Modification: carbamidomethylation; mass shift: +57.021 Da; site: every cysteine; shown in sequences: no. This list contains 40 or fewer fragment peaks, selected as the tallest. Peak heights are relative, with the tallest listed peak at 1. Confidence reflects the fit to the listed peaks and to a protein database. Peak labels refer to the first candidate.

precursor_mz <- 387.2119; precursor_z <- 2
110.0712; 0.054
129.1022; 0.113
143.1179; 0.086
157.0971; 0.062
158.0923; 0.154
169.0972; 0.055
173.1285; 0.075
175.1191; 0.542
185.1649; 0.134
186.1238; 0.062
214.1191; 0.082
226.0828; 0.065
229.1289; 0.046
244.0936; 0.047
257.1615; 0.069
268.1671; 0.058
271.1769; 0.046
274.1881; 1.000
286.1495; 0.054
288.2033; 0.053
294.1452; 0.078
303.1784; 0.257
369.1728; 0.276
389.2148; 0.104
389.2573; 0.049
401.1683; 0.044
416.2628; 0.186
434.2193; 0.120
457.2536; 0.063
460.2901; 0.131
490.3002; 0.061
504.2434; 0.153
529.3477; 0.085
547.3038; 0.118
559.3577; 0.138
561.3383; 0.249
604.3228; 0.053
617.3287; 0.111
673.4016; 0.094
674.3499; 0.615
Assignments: y1 +R (175.1191) | y2 +V (274.1881) | y3 +D (389.2148) | y4 +D (504.2434) | y5 +L (617.3287) | y6 +G (674.3499) | b2 +VG (157.0971) | y1-NH3 (158.0923) | y2-NH3 (257.1615) | a2 (129.1022) | int(GLDD) (401.1683)
Leading candidate: VGLDDVR
Match confidence: 0.95
Modifications: none
Theoretical neutral mass: 772.4079 Da
Precursor mass error: +1.7 ppm
Share of listed intensity explained: 51%
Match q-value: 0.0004

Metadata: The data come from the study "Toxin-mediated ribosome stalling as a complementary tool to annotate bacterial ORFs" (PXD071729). Sample species: Mycobacterium tuberculosis H37Rv. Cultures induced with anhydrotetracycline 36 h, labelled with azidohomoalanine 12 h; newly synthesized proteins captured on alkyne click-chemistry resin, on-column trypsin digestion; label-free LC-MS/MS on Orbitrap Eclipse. The proteins were cleaved with trypsin. For these measurements the instrument was Orbitrap Eclipse.